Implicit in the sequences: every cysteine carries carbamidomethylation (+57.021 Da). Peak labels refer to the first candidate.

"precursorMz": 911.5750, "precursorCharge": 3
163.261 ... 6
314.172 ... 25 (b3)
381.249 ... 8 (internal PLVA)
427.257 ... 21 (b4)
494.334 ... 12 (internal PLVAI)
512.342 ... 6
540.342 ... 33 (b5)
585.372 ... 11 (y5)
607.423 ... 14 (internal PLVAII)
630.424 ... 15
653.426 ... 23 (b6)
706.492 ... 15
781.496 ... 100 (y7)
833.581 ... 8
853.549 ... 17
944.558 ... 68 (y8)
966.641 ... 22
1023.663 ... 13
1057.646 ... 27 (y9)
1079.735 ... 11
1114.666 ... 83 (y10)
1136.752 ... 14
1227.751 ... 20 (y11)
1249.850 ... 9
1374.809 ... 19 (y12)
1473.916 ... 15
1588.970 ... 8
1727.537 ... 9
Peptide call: EALLLLPLVAIIVFLGIYPVPLLSR
Probability: 0.90
Modifications: none | Calculated monoisotopic mass: 2731.7020 Da | Precursor error: +0.4 ppm | Explained intensity: 73% | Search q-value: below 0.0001

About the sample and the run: Source species: Ferrimicrobium acidiphilum DSM 19497. Sample conditions: strain: DSM 19497; material: cells. Protein cleavage by trypsin. Mass spectrometer Orbitrap Fusion, fragmentation HCD.